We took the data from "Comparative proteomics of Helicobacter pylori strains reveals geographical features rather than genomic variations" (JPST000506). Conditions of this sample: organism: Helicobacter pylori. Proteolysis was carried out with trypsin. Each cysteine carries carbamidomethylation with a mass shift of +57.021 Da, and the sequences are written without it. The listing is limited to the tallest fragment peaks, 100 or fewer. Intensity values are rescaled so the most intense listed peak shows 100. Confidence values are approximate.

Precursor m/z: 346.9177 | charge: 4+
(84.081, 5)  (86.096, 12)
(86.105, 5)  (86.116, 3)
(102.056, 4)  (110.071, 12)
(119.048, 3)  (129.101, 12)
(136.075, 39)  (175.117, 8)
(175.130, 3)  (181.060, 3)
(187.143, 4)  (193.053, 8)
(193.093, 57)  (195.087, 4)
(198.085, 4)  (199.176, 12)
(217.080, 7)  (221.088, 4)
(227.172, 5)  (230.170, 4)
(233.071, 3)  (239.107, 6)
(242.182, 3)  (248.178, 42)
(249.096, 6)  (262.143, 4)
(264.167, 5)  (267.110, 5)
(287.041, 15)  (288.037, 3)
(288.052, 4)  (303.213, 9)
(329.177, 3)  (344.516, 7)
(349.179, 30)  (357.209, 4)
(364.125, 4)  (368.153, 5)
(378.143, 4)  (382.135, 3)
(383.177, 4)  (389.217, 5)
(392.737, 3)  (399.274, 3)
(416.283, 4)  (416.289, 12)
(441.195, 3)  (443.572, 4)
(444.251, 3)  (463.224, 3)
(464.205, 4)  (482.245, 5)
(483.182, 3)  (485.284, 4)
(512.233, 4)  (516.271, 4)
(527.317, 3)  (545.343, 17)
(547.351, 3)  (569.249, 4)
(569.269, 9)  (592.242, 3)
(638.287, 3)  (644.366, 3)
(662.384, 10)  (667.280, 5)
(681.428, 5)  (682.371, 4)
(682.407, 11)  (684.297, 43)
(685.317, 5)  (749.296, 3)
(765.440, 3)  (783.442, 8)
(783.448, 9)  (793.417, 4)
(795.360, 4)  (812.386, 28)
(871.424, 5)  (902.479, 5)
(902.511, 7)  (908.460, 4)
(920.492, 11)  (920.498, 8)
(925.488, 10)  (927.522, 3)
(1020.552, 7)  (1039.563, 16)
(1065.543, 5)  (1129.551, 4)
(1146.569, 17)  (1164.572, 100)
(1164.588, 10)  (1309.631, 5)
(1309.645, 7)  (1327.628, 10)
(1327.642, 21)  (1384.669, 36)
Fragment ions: 175.117 y1 | 303.213 y2 | 545.343 y4 | 682.407 y5 | 783.448 y6 | 920.498 y7 | 1164.572 y9 | 1327.642 y10 | 221.088 b2 | 399.274 y3-NH3 | 264.167 y4-H2O++ | 765.440 y6-H2O | 902.511 y7-H2O | 516.271 y8-H2O++ | 1146.569 y9-H2O | 1309.631 y10-H2O | 193.093 a2 | 364.125 internal DEH-H2O | 368.153 internal EHT | 382.135 internal DEH | 483.182 internal DEHT | 84.081 K-NH3 immonium | 86.096 L/I immonium | 102.056 E immonium | 110.071 H immonium | 136.075 Y immonium
Assignment: GYDEHTHELKR 0.99
Chemical formula: C59H89N19O20; Error: -8.2 ppm; Explained intensity: 40%; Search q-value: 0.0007; Order not fixed by the main ion series: D3-E4, E8-L9